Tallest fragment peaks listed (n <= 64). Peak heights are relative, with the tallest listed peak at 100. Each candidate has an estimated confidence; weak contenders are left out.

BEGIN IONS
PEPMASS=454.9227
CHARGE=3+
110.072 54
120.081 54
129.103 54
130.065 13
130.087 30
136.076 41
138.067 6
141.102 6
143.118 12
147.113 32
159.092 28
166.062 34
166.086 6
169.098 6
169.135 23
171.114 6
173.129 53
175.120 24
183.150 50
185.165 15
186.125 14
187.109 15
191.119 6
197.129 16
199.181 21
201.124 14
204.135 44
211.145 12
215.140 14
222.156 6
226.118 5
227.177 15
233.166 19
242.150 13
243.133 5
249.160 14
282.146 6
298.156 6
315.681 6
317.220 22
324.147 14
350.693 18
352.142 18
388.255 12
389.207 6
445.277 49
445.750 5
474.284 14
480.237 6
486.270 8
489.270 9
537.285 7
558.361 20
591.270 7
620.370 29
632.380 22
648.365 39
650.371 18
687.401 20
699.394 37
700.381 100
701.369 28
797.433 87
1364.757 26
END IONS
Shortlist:
1) (+27.99)-HWKPVELGALGK (confidence 0.75)
Observed mass: 1361.746 Da
Ion assignments:
- 110.072: immonium H
- 129.103: y1-H2O
- 130.087: y1-NH3
- 138.067: a1
- 147.113: y1
- 159.092: immonium W
- 166.062: b1
- 186.125: y2-H2O
- 187.109: y2-NH3
- 204.135: y2
- 242.150: internal-LGA
- 317.220: y3
- 324.147: a2
- 352.142: b2
- 388.255: y4
- 445.277: y5
- 480.237: b3
- 558.361: y6
- 687.401: y7

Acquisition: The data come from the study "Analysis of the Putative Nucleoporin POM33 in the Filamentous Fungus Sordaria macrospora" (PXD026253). The sample under study is from Sordaria macrospora. The study asks which proteins interact with the putative nucleoporin POM33 in Sordaria macrospora, and whether it anchors the STRIPAK complex. TagRFP-T pulldowns from a POM33-TagRFP-T complemented deletion strain were compared with a free TagRFP-T control strain, with three biological replicates in two independent experiments, followed by label-free quantification. Digestion of the proteins employed trypsin. Tandem mass spectra were obtained on Q Exactive HF. Peaks come from MaxQuant's processed lists, in which most multiply charged fragments are given as 1+.